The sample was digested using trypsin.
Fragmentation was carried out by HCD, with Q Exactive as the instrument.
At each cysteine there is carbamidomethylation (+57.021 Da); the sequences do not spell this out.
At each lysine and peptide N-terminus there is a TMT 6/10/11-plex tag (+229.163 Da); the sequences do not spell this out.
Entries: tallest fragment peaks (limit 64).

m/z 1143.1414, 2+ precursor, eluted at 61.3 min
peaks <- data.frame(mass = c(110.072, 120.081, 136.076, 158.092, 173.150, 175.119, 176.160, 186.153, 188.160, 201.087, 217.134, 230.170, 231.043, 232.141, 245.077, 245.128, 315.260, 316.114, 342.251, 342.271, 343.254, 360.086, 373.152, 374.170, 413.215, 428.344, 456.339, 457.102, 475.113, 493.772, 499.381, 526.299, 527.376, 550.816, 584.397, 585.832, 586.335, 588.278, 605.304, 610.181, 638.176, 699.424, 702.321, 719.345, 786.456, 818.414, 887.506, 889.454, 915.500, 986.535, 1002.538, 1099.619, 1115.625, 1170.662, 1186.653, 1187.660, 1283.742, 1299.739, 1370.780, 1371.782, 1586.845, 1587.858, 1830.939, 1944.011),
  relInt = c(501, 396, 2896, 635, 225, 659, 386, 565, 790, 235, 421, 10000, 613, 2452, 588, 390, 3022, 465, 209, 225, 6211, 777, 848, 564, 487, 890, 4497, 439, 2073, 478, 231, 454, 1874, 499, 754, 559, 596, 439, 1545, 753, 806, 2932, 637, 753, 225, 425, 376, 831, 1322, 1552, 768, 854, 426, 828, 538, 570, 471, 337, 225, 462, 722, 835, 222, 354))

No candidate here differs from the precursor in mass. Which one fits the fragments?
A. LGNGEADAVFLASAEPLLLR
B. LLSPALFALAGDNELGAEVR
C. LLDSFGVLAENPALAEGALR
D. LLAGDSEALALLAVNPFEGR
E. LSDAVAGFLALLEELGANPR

LLAGDSEALALLAVNPFEGR, listed as D.

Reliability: 99%
Identified fragments: imm F at 120.08, y1-NH3 at 158.09, y1 at 175.12, internal-EA at 201.09, internal-PF-CO at 217.13, cleaved tag at 230.17, y2 at 232.14, internal-PF at 245.13, a1 at 315.26, b1 at 343.25, internal-PFE at 374.17, a2 at 428.34, b2 at 456.34, a3 at 499.38, b3 at 527.38, b4 at 584.40, y5-NH3 at 588.28, y5 at 605.30, b5 at 699.42, y6-NH3 at 702.32, y6 at 719.35, b6 at 786.46, y7 at 818.41, a7 at 887.51, y8 at 889.45, b7 at 915.50, b8 at 986.54, y9 at 1002.54, b9 at 1099.62, y10 at 1115.63, b10 at 1170.66, y11 at 1186.65, y11+i at 1187.66, b11 at 1283.74, y12 at 1299.74, y13 at 1370.78, y15 at 1586.85, y15+i at 1587.86